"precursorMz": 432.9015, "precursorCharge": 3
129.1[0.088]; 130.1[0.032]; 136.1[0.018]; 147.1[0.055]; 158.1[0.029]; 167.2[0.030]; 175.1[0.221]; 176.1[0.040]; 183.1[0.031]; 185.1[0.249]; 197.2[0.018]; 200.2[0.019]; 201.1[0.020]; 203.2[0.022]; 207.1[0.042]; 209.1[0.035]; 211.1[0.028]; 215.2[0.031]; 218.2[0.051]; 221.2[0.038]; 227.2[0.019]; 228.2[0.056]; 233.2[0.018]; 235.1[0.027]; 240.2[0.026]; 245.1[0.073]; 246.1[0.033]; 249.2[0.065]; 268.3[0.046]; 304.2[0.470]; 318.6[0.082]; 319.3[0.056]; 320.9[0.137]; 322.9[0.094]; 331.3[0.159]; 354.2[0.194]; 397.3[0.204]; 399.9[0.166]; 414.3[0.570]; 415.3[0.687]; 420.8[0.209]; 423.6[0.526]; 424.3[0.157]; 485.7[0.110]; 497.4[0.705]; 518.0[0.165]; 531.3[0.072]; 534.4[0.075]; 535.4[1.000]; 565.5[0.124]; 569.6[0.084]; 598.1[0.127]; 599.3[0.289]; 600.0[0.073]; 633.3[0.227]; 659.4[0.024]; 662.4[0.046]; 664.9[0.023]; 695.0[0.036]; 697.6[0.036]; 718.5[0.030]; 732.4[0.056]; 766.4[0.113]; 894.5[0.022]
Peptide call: VKVTHVDVDER - 0.99
Mods: none
Calculated monoisotopic mass: 1295.6834 Da
Precursor mass error: -0.5 ppm
Matched intensity: 40%
Backbone bonds with an ion: 7 of 10
Protein's organism: Staphylococcus aureus
Marked peaks: 175.1 y1, 304.2 y2, 633.3 y5, 732.4 y6, 485.7 y8 2+, 535.4 y9 2+, 599.3 y10 2+, 399.9 y10 3+, 228.2 b2, 565.5 b5, 497.4 b9 2+, 158.1 y1-NH3, 200.2 a2

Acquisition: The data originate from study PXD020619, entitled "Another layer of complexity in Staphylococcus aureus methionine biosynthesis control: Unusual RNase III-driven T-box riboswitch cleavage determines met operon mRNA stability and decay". Source species: Staphylococcus aureus subsp. aureus str. Newman. Conditions of this sample: strain: Newman; material: cells; medium: chemically defined medium without methionine; treatment: methionine addition after methionine deprivation; dose: 10 mM methionine. Protease for the digest: trypsin. The fragment scans are low resolution (about ±0.5 m/z).